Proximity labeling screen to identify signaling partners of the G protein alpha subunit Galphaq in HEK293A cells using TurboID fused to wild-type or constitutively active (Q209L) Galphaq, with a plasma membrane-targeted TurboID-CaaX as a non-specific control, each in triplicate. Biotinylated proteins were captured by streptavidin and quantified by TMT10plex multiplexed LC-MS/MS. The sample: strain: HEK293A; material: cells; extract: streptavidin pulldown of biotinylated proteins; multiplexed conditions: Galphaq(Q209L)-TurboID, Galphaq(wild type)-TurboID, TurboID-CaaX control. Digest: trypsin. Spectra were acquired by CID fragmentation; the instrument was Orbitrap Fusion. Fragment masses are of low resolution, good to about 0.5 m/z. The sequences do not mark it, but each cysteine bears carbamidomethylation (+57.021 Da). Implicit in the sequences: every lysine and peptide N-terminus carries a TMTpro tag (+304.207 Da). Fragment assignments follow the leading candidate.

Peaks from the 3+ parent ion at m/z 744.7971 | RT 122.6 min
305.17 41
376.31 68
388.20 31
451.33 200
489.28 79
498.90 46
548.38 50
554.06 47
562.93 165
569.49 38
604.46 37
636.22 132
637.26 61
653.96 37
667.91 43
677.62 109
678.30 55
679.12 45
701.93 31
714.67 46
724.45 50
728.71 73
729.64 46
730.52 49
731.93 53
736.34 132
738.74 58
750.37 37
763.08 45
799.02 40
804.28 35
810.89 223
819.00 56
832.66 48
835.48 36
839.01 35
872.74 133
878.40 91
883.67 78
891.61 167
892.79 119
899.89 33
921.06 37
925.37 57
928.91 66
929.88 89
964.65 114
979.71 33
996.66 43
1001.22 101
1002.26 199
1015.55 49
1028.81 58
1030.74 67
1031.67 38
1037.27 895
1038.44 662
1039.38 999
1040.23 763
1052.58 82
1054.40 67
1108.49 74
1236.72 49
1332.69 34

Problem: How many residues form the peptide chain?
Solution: A total of 11 residues.

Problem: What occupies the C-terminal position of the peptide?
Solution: Lysine, K.

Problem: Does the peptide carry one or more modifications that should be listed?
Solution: No, none.

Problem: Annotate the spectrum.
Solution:
- 376.31: b1
- 451.33: y1
- 489.28: b2
- 562.93: y4^2
- 636.22: b3
- 637.26: b3+i
- 677.62: y6^2
- 799.02: y8^2
- 872.74: y9^2
- 878.40: b5
- 883.67: y2
- 891.61: b10^2
- 996.66: y3
- 1108.49: b7

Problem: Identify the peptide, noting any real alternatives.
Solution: ALFLETEQLKK (very strong, 99%)

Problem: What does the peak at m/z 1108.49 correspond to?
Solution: Ion: b7. m/z: 1108.49. Corresponds to the first 7 residues (ALFLETE), charge 1+.

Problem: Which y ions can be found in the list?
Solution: y1, y2, y3, y4, y6, y8 and y9.